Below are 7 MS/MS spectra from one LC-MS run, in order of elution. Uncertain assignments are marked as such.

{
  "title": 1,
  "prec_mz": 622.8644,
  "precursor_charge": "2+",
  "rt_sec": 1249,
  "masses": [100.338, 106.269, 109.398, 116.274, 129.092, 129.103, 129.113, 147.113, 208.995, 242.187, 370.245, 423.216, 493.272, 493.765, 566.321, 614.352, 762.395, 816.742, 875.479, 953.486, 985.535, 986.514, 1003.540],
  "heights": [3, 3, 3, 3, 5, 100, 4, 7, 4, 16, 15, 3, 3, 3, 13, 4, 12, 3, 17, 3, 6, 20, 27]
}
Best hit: KLQETKELQK
Confidence: 85%
Fragment ions: y1-H2O 129.103, y8 1003.540, y8-NH3 986.514, y7 875.479, b2 242.187, b3 370.245, y1 147.113, y8-H2O 985.535, p-NH3++ 614.352, y8-H2O++ 493.272, y8-NH3++ 493.765

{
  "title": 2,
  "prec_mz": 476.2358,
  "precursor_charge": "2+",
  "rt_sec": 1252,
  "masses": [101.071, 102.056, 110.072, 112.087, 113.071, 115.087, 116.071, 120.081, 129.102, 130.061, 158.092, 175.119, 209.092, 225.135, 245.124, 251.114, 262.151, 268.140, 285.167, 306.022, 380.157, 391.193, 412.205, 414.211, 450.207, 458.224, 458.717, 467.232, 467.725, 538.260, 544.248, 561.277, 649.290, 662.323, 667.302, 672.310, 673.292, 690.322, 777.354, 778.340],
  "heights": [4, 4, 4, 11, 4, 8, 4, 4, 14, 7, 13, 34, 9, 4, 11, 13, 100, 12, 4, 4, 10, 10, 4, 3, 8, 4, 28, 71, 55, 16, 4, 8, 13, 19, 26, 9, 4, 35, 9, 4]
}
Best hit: QREFESR
Confidence: 99%
Fragment ions: y2 262.151, p-H2O++ 467.232, p-NH3++ 467.725, b5 690.322, y1 175.119, y5 667.302, a5 662.323, y4 538.260, y1-NH3 158.092, y5-H2O 649.290, b2-NH3 268.140, immonium R-NH3 112.087, y2-NH3 245.124, y3 391.193, b6 777.354, b5-H2O 672.310, b4 561.277, b2 285.167, immonium F 120.081, b5-NH3 673.292, immonium E 102.056, a1 101.071, b4-NH3 544.248, y6++ 412.205, b3 414.211

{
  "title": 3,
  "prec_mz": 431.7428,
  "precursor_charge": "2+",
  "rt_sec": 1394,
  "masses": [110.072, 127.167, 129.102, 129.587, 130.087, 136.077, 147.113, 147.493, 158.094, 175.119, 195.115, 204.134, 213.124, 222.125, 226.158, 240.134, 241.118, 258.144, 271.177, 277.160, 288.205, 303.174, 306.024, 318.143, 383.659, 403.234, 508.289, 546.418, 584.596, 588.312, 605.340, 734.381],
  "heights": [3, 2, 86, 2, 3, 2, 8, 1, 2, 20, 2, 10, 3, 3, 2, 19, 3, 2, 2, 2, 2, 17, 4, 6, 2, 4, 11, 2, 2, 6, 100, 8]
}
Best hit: KEPGYIR
Confidence: 99%
Fragment ions: y5 605.340, y1 175.119, b2-H2O 240.134, y5++ 303.174, y4 508.289, y6 734.381, y5-NH3 588.312, int. PGY 318.143, b2-NH3 241.118, immonium Y 136.077, b2 258.144, y2 288.205, y2-NH3 271.177, y1-NH3 158.094

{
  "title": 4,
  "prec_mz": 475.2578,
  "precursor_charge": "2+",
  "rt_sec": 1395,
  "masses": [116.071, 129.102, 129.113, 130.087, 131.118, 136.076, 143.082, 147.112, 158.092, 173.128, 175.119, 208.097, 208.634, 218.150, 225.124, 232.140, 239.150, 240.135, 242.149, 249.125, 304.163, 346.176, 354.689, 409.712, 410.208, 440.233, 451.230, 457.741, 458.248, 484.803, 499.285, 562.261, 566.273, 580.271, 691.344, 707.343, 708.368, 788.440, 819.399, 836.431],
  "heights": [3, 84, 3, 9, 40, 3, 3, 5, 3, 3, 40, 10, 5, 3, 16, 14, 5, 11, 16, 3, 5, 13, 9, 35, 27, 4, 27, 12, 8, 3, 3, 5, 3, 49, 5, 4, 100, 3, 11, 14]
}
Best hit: LQKEFER
Confidence: 99%
Fragment ions: y5 708.368, y4 580.271, y1 175.119, y6-H2O++ 409.712, y6-NH3++ 410.208, y3 451.230, b2 242.149, b2-NH3 225.124, y6 836.431, y5-NH3++ 346.176, y6-NH3 819.399, y5++ 354.689, y4-H2O 562.261, y5-NH3 691.344, y2 304.163, immonium R 129.113, y1-NH3 158.092, b4 499.285

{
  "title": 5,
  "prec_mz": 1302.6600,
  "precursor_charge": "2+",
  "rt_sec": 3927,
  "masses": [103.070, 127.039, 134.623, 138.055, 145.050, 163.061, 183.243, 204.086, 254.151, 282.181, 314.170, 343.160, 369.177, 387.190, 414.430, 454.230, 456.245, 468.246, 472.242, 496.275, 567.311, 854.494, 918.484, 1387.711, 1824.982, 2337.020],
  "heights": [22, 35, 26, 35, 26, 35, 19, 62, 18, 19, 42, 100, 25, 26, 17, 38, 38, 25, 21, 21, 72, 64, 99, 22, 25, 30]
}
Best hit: VVDASIMPSMVSGNLNAPTIM(ox)IAEK
Confidence: 60%
Fragment ions: y8 918.484, b6-H2O 567.311, y8-CH4SO 854.494, b3 314.170, b5-H2O 454.230, int. DASI 387.190, y13 1387.711, b5 472.242

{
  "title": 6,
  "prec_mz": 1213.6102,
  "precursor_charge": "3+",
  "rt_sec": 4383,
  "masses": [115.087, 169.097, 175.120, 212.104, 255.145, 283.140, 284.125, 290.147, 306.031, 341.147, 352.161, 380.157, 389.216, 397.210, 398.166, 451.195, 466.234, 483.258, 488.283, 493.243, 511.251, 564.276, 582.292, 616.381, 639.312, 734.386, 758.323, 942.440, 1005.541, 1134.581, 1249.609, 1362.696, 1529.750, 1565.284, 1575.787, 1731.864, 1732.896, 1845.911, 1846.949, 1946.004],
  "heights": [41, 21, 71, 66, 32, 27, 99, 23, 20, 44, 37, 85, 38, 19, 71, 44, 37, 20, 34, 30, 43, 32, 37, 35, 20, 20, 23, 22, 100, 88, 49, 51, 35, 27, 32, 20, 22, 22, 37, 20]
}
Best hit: GGPADLAGLEDEDVIIEVNGVNVLDEPYEKVVDR
Confidence: 99%
Fragment ions: y8 1005.541, int. PAD 284.125, y9 1134.581, b5-H2O 380.157, b5 398.166, y1 175.120, b3 212.104, y11 1362.696, y10 1249.609, int. GPAD 341.147, b6 511.251, y3 389.216, b7 582.292, y5 616.381, y4 488.283, a4 255.145, b7-H2O 564.276, y13 1575.787, b6-H2O 493.243, b4 283.140, y2 290.147, int. PA 169.097, b9-H2O 734.386, a6 483.258, b8 639.312, int. PADL 397.210

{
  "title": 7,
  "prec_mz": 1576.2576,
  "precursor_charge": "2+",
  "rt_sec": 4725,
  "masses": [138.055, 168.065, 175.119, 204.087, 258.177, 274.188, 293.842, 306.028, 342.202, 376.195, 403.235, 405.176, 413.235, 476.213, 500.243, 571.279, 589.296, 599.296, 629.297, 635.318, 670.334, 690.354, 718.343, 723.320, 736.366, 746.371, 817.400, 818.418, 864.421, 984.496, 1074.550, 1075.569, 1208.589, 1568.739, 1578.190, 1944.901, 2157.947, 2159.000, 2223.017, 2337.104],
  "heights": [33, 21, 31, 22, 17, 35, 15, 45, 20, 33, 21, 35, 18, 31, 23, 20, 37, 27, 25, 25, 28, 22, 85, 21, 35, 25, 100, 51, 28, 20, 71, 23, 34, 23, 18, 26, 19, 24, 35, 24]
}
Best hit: AFADALEVIPMALSENSGM(ox)NPIQTMTEVR
Confidence: 50%
Other candidates: AFADALEVIPM(ox)ALSENSGMNPIQTMTEVR [40%]
The fragments leave the site open.
Fragment ions (first sequence): b8 817.400, b7 718.343, y9 1074.550, b6 589.296, y2 274.188, b4 405.176, y6 736.366, y22-H2O++ 1208.589, y1 175.119, b5 476.213, y7 864.421, y5 635.318, int. PMALSE 629.297, y3 403.235, b6-H2O 571.279, int. LEV 342.202

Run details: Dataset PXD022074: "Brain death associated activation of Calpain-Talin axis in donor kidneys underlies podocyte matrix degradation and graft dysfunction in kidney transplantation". Source organism: Homo sapiens. The sample: run type: fraction series; material: kidney cortex biopsy, pooled; fraction: gel slice 11. Proteolysis was carried out with trypsin. MS instrument: Q Exactive HF.